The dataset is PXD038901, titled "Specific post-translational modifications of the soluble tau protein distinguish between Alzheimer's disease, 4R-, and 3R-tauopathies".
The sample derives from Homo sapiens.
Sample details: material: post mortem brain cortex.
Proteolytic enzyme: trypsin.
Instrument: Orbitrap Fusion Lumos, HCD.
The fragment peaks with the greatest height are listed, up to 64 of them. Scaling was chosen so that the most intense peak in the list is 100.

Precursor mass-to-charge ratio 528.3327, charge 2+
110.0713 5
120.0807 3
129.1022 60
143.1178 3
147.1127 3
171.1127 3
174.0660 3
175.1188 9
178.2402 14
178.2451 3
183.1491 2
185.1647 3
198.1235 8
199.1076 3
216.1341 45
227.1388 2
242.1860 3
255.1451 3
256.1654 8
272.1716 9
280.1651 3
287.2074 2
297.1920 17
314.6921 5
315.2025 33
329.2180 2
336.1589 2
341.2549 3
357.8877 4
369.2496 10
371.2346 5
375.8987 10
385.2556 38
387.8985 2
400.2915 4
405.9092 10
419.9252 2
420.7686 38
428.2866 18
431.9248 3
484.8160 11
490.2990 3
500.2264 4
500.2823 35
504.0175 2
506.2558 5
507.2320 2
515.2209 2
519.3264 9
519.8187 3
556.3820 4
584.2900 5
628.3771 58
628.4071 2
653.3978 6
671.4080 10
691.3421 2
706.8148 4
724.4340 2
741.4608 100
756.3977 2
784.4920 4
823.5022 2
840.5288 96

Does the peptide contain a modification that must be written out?
The answer is no.

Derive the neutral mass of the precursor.
That works out to 1054.651 Da: (m/z − 1.00728) × 2.

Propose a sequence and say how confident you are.
SKVLKDLPR [confident, 99%]

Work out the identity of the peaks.
175.1188 y1; 272.1716 y2; 385.2556 y3; 500.2823 y4; 628.3771 y5; 314.6921 y5^2; 741.4608 y6; 371.2346 y6^2; 840.5288 y7; 420.7686 y7^2; 484.8160 y8^2; 216.1341 b2; 315.2025 b3; 428.2866 b4; 556.3820 b5; 671.4080 b6; 784.4920 b7; 255.1451 y2-NH3; 724.4340 y6-NH3; 823.5022 y7-NH3; 198.1235 b2-H2O; 199.1076 b2-NH3; 297.1920 b3-H2O; 653.3978 b6-H2O; 287.2074 a3; 400.2915 a4; 519.3264 prec-H2O^2; 519.8187 prec-NH3^2; 242.1860 internal-LK; 341.2549 internal-KVL

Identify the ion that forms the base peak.
m/z 741.4608 is assigned as y6, that is, the last 6 residues (LKDLPR), charge 1+.

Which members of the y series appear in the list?
y1, y2, y3, y4, y5, y6, y7 and y8.